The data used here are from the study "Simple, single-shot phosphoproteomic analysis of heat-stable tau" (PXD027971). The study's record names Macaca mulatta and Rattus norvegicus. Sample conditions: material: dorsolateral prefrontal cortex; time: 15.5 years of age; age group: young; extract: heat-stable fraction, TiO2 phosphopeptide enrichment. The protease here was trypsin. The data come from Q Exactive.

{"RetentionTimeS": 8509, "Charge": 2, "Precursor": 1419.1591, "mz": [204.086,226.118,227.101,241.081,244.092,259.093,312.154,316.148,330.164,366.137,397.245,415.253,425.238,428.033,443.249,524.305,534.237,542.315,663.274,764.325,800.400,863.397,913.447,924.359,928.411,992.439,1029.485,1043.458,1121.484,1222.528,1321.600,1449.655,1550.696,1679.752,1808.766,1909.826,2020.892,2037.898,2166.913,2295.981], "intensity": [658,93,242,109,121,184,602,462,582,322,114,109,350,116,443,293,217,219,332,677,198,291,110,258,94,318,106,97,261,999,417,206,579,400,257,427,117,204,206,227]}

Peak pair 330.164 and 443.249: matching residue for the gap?
It works out to 113.085, which fits leucine or isoleucine (L/I) (residue mass 113.084).

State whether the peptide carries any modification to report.
None to report.

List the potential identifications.
ETVIVEEQTEETQVTEEVTEEEEK (90%)

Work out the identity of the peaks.
internal-EE-H2O 241.081, internal-EE 259.093, b_3-H2O 312.154, b_3 330.164, a_4 415.253, b_4-H2O 425.238, b_4 443.249, b_5-H2O 524.305, y_4 534.237, b_5 542.315, y_5 663.274, y_6 764.325, b_7 800.400, y_7 863.397, y_8 992.439, y_9 1121.484, y_10 1222.528, y_11 1321.600, y_12 1449.655, y_13 1550.696, y_14 1679.752, y_15 1808.766, y_16 1909.826, y_17-NH3 2020.892, y_17 2037.898, y_18 2166.913, y_19 2295.981

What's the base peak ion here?
The peak at m/z 1222.528 is assigned to y_10, which represents the last 10 residues (TEEVTEEEEK), charge 1+.

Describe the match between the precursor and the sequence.
Error in ppm: +5.8 (calculated m/z 1419.1509).

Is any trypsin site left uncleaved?
No missed cleavages.

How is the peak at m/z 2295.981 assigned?
m/z 2295.981 corresponds to y_19, i.e. the last 19 residues (EEQTEETQVTEEVTEEEEK), charge 1+.